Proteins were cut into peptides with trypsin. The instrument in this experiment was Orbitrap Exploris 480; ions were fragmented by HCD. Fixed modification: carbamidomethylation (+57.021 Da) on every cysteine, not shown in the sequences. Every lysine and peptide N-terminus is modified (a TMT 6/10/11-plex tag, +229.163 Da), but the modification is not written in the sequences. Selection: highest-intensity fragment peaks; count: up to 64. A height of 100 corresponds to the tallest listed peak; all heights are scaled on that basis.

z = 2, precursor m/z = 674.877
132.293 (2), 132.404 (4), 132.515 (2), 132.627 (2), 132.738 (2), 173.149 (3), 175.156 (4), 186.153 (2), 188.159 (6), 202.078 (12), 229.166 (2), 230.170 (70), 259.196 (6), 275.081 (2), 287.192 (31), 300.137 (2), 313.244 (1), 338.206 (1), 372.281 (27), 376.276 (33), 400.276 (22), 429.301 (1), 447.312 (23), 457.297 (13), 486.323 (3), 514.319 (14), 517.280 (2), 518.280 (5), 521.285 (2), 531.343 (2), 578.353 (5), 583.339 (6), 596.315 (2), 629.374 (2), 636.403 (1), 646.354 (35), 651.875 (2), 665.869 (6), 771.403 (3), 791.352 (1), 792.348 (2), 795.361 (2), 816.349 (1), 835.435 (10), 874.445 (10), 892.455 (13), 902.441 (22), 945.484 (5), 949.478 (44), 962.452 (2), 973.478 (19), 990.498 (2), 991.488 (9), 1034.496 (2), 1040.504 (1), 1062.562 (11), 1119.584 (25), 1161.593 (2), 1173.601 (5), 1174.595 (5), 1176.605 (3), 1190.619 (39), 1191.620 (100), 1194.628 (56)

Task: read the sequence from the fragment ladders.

With m/z 674.877 and charge 2+, the precursor has a neutral mass of 1347.739 Da.

y series (read from the C-terminus; start 19.018, water plus a proton):
y1 376.276: +357.258 = K(+229.16)
y2 447.312: +71.036 = A
y3 578.353: +131.041 = M
y5 835.435: +257.082 = a gap that may be C(+57.02) + P, or E + Q (this step gives no order)
y6 892.455: +57.020 = G
y7 949.478: +57.023 = G
y8 1062.562: +113.084 = L/I
The whole peptide (MH+) lies 286.18 above the last y ion, matching G with the terminal +229.16

Take a proton (1.007) as the start and read the b series from the N-terminus:
b1 287.192: +286.185 = G with the terminal +229.16
b2 400.276: +113.084 = L/I
b3 457.297: +57.021 = G
b4 514.319: +57.022 = G
b6 771.403: +257.084 = a gap that may be C(+57.02) + P, or E + Q (this step gives no order)
b7 902.441: +131.038 = M
b8 973.478: +71.037 = A
From the final b ion to the full peptide (MH+, water subtracted): 357.26 = K(+229.16)

Partial sequence: GLGG[257.084 Da]MAK. L = Leu or Ile.

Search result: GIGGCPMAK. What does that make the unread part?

257.084 = C[+57.0215]P (calculated 257.083)
Peptide mass: 1347.741 Da (calculated).

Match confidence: firm
What each peak is: cleaved tag at 230.170 | a1 at 259.196 | int(GGC) at 275.081 | b1 at 287.192 | int(PMA) at 300.137 | y4++ at 338.206 | a2 at 372.281 | y1 at 376.276 | b2 at 400.276 | a3 at 429.301 | y2 at 447.312 | b3 at 457.297 | a4 at 486.323 | b4 at 514.319 | y3 at 578.353 | parent-H2O++ at 665.869 | b6 at 771.403 | y5 at 835.435 | a7 at 874.445 | y6 at 892.455 | b7 at 902.441 | a8 at 945.484 | y7 at 949.478 | b8 at 973.478 | y8 at 1062.562